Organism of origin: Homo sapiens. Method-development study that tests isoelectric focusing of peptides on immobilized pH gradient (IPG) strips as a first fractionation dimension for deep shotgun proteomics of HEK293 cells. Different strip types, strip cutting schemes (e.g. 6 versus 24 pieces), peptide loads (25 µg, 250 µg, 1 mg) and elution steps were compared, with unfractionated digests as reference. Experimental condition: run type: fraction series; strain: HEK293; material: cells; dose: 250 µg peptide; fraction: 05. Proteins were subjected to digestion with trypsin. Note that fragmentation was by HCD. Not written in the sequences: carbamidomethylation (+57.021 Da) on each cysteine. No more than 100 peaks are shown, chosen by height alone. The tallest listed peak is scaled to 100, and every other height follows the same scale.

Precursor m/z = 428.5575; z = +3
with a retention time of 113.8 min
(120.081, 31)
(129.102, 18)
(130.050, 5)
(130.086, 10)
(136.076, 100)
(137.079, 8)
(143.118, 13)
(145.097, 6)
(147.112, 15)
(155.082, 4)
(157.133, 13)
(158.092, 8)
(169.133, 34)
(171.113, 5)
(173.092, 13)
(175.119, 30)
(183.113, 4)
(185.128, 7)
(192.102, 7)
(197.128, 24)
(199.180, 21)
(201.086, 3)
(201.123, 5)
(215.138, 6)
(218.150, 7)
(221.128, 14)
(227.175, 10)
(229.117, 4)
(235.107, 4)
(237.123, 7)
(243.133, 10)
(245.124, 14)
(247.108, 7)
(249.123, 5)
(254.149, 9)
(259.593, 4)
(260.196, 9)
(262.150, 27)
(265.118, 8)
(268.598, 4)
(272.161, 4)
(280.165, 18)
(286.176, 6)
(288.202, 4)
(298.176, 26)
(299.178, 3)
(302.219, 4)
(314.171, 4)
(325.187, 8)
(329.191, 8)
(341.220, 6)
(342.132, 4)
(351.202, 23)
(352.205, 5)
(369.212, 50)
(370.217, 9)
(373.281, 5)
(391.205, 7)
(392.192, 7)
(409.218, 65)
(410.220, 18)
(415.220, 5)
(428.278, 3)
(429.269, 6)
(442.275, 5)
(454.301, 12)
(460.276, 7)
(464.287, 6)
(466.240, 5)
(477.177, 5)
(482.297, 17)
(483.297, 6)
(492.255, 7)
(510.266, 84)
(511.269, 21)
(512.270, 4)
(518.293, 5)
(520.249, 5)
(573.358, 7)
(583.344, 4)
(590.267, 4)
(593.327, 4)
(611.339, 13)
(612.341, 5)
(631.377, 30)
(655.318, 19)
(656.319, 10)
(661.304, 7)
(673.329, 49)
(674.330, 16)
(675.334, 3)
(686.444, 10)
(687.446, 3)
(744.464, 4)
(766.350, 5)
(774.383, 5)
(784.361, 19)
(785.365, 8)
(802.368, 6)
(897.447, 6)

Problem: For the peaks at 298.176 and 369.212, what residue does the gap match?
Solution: The gap is 71.036, which matches alanine (A), residue mass 71.037.

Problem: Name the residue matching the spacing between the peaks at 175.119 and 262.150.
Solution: Gap 87.031: serine (S), residue mass 87.032.

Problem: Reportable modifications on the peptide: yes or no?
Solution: The answer is no.

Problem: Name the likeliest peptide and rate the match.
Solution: PVTALEYTFSR (0.99)

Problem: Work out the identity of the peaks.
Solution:
imm. F 120.081
imm. Y 136.076
imm. Y 13C 137.079
TA-CO internal 145.097
TA-H2O internal 155.082
AL-CO internal 157.133
y1-NH3 158.092
a2 169.133
TA internal 173.092
y1 175.119
VT-H2O internal 183.113
AL internal 185.128
b2 197.128
VT internal 201.123
LE-CO internal 215.138
TF-CO internal 221.128
FS internal 235.107
YT-CO internal 237.123
LE internal 243.133
y2-NH3 245.124
YT-H2O internal 247.108
TF internal 249.123
VTA-H2O internal 254.149
y2 262.150
YT internal 265.118
VTA internal 272.161
b3-H2O 280.165
TAL internal 286.176
b3 298.176
b3 13C 299.178
ALE internal 314.171
a4 341.220
b4-H2O 351.202
b4-H2O 13C 352.205
b4 369.212
b4 13C 370.217
y3-H2O 391.205
y3-NH3 392.192
y3 409.218
y3 13C 410.220
TALE internal 415.220
a5 454.301
b5-H2O 464.287
b5 482.297
b5 13C 483.297
y4-H2O 492.255
y4 510.266
y4 13C 511.269
y4 13C2 512.270
a6 583.344
b6-H2O 593.327
b6 611.339
b6 13C 612.341
y5-H2O 655.318
y5-H2O 13C 656.319
y5 673.329
y5 13C 674.330
y5 13C2 675.334
y6-H2O 784.361
y6-H2O 13C 785.365
y6 802.368
y7-H2O 897.447

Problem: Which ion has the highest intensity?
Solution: m/z 136.076 = imm. Y; the immonium ion of tyrosine.

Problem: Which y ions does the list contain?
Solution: y1, y2, y3, y4, y5 and y6.

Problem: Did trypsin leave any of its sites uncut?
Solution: No site was missed.